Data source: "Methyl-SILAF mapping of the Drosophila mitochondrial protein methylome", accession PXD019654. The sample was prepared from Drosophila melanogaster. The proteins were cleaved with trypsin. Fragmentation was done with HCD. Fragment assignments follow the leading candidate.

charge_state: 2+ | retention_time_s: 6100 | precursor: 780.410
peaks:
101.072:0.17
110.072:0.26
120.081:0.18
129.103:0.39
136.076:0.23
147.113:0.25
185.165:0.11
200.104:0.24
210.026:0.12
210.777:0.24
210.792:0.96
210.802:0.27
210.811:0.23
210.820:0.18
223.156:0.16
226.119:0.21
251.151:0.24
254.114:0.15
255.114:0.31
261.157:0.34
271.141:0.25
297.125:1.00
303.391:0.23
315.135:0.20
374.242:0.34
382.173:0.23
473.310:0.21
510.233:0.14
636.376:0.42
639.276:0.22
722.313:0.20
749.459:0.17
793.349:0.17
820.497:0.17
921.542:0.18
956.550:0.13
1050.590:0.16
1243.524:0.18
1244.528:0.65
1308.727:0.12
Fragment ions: 101.072: Q immonium, 129.103: y1-H2O, 136.076: Y immonium, 147.113: y1, 226.119: a3, 254.114: b3, 261.157: y2, 271.141: int AAQ, 374.242: y3, 382.173: b4, 473.310: y4, 510.233: b5, 636.376: y5, 639.276: b6, 722.313: b7-H2O, 749.459: y6, 793.349: b8-H2O, 820.497: y7, 921.542: y8, 1050.590: y9
Leading candidate: [Gln->pyro-Glu]-QAAQQETAIYVLNK
Probability correct: 99%
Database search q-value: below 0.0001; Observed mass: 1558.805 Da